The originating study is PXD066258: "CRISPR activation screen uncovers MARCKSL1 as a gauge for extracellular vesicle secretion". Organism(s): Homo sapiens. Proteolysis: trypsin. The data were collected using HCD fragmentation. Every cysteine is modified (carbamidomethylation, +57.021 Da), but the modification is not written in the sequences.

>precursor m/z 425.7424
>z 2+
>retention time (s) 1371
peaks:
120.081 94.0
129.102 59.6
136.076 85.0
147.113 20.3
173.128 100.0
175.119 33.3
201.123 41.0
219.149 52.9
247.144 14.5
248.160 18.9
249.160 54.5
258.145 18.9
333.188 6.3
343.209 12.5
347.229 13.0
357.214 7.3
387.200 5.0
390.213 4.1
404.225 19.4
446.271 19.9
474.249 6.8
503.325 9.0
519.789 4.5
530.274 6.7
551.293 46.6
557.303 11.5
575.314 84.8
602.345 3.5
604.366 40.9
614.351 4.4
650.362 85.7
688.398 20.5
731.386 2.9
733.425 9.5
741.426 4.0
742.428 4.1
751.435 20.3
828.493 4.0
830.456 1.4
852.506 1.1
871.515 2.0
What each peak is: 175.119 (y1 +R) | 333.188 (y3 +GT) | 404.225 (y4 +A) | 551.293 (y5 +F) | 650.362 (y6 +V) | 201.123 (b2 +TV) | 575.314 (b6) | 387.200 (y4-NH3) | 557.303 (b6-H2O) | 173.128 (a2) | 219.149 (internal-VF-CO) | 247.144 (internal-VF) | 120.081 (immonium F)
Plausible peptides:
#1 TVVFAGTR (secure, 99%)
Molecular formula: C38H63N11O11; Calculated monoisotopic mass: 849.4709 Da; Error: -0.7 ppm; Intensity explained: 56%; Backbone bonds with an ion: 6 of 7; Organism: Homo sapiens; Precursor neutral mass: 849.470 Da; Residues the ladder does not order: T1-V2